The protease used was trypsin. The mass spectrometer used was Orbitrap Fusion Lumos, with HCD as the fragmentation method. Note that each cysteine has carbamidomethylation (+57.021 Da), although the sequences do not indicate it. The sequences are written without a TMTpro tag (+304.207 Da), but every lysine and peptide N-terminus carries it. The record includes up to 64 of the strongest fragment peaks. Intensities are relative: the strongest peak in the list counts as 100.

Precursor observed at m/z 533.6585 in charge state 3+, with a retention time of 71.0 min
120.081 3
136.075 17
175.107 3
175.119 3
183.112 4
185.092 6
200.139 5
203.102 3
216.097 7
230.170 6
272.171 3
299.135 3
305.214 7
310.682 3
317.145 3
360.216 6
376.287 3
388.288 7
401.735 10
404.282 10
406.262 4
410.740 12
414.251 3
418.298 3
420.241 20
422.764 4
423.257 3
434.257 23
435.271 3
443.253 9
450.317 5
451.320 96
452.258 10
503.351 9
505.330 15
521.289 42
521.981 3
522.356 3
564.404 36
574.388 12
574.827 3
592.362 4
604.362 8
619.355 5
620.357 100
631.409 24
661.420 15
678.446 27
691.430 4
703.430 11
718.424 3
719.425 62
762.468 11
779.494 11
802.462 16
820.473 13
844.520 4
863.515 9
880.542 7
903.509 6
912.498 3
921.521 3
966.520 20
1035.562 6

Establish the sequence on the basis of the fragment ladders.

Precursor m/z = 533.6585, charge = 3+, neutral mass = 1597.954 Da.

From the C-terminus, the y series, with water plus one proton (19.018) as its origin:
y1 451.320: +432.302 = K(+304.21)
y2 564.404: +113.084 = L/I
y3 678.446: +114.042 = N
y4 779.494: +101.048 = T
y5 880.542: +101.048 = T
Beyond the last y ion, up to the whole peptide (MH+): 718.42 = an open gap

b ions read from the N-terminal end; the starting point is a proton (1.007):
b1 406.262: +405.255 = T with the terminal +304.21
b2 521.289: +115.027 = D
b3 620.357: +99.068 = V
b4 719.425: +99.068 = V
b5 820.473: +101.048 = T
b6 921.521: +101.048 = T
b7 1035.562: +114.041 = N
The last b ion falls 545.39 short of MH+ minus water, which corresponds to perhaps K(+304.21) + L/I (order unknown)

The peptide TDVVTTNLK is the match, with a theoretical mass of 1597.954 Da. These steps cannot tell L from I.

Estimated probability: 0.99
Labelled peaks:
| m/z | ion |
|---|---|
| 451.320 | y1 |
| 564.404 | y2 |
| 678.446 | y3 |
| 779.494 | y4 |
| 880.542 | y5 |
| 406.262 | b1 |
| 521.289 | b2 |
| 620.357 | b3 |
| 719.425 | b4 |
| 820.473 | b5 |
| 921.521 | b6 |
| 1035.562 | b7 |
| 661.420 | y3-17 |
| 762.468 | y4-17 |
| 863.515 | y5-17 |
| 802.462 | b5-18 |
| 903.509 | b6-18 |
| 592.362 | a3 |
| 691.430 | a4 |
| 175.107 | int TT-28 |
| 185.092 | int TT-18 |
| 203.102 | int TT |
| 216.097 | int TN |
| 299.135 | int TTN-18 |
| 317.145 | int TTN |
| 305.214 | tag ion |